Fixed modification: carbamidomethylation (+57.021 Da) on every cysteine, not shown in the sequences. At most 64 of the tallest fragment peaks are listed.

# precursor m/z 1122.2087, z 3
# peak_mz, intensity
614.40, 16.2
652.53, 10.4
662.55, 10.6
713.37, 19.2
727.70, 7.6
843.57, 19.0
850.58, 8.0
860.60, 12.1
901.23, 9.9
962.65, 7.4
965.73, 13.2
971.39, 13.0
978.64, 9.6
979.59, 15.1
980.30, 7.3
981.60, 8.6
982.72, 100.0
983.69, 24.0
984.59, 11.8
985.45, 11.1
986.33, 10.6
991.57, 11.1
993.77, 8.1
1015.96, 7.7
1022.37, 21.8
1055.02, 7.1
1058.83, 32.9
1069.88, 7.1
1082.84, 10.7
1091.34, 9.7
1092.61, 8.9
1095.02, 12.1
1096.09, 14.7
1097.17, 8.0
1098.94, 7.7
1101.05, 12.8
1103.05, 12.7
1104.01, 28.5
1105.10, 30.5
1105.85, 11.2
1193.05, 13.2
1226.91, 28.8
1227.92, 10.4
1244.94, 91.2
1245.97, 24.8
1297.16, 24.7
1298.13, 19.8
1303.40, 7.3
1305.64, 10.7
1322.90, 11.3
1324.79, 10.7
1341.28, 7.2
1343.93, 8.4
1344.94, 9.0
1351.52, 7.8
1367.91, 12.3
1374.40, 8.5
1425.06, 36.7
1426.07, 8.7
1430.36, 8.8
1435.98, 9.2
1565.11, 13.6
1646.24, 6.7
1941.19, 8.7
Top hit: SFGQMLDAMNQVLETGAM(ox)PTPAPSM(ox)LPTIQR
Confidence: 90%
Modified residues: oxidation on M18 and oxidation on M25
Chemical formula: C143H234N38O47S4
Calculated monoisotopic mass: 3363.5971 Da
Intensity explained: 27%
Backbone bonds with an ion: 10 of 30
Source protein: SHSP domain-containing protein (SELMODRAFT_172034, D8RJR5)
Protein positions: 25-55
Neutral mass: 3363.604 Da
Order not shown by the fragments: S1-L6, D7-A8, N10-V12, T15-M18, P19-T20, P21-A22, P23-M25, L26-R31
Labelled peaks:
| m/z | ion |
|---|---|
| 713.37 | y13++ |
| 727.70 | y6 |
| 850.58 | b8 |
| 901.23 | y17++ |
| 965.73 | y18++ |
| 971.39 | b18++ |
| 981.60 | b9 |
| 1022.37 | y19++ |
| 1058.83 | y9 |
| 1193.05 | y22++ |
| 1226.91 | y11 |
| 1227.92 | y11 13C |
| 1322.90 | b12 |
| 1351.52 | y25++ |
| 1425.06 | y13 or b27++ |
| 1435.98 | b13 |
| 1565.11 | b14 |
| 1941.19 | b18 |

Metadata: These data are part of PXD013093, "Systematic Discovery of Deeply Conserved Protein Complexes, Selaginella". The sample is from Selaginella moellendorffii. Sample details: run type: fraction series; material: green tissue; extract: native protein extract, size exclusion chromatography; fraction: SEC fraction 30. Proteins were subjected to digestion with trypsin. The measurements were made on Orbitrap Fusion Lumos. Fragment tolerance: 0.5 m/z.